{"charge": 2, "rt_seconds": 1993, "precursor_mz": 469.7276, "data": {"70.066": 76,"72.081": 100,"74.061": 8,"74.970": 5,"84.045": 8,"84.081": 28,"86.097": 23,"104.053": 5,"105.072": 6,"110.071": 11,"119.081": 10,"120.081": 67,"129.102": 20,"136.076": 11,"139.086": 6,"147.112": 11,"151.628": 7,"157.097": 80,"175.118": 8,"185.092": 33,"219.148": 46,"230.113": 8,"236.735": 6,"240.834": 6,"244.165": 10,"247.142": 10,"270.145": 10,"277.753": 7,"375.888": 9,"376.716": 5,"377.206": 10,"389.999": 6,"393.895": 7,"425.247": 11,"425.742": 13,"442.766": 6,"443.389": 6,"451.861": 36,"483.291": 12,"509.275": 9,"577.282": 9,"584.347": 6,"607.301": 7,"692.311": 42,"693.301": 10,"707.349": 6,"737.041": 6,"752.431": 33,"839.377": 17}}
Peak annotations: 147.112 is y1 +K, 377.206 is y3 +TE, 577.282 is y5 +AE, 692.311 is y6 +D, 839.377 is y7 +F, 247.142 is b2 +VF, 129.102 is y1-H2O, 219.148 is a2, 72.081 is imm V, 74.061 is imm T, 84.045 is imm E-H2O, 84.081 is imm K-NH3, 120.081 is imm F
Possible peptides:
1. VFDAETEK | 0.99
Modifications: none; Calculated mass: 937.4393 Da; Mass error: +1.5 ppm; Backbone bonds with an ion: 5 of 7; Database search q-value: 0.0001; Precursor neutral mass: 937.441 Da; Residues the ladder does not order: A4-E5, T6-E7

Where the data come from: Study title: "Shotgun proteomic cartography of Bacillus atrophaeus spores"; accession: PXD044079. Organism(s): Bacillus atrophaeus ATCC 9372. Shotgun proteomics was used to catalogue the proteome of Bacillus atrophaeus spores, a biological indicator used to test decontamination procedures. Four spore protein samples were analysed. Experimental condition: strain: ATCC 9372; material: spores; extract: SDS-PAGE single band, trypsin digest. Protein digestion was performed with trypsin. Which instrument? Q Exactive HF.